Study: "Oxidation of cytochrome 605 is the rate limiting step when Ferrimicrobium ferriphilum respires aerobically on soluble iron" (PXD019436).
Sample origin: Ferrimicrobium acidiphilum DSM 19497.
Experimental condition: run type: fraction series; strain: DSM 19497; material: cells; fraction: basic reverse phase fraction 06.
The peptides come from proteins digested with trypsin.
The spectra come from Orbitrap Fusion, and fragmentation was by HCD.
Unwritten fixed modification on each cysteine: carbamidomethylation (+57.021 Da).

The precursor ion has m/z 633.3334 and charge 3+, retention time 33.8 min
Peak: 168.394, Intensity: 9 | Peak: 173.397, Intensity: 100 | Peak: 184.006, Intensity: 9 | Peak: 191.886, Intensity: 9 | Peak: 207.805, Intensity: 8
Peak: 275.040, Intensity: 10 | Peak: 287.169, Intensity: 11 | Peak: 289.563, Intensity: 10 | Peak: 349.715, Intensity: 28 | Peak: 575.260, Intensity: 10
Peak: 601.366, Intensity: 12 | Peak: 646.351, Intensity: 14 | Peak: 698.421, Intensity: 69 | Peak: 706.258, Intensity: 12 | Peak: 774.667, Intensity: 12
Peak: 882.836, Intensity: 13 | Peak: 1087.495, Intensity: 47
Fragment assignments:
349.72	y6^2+
601.37	y5
698.42	y6
1087.50	b11
Candidates:
* KELAGVDSDGDIPAELLR (confidence 60%)
* none of these (confidence 40%)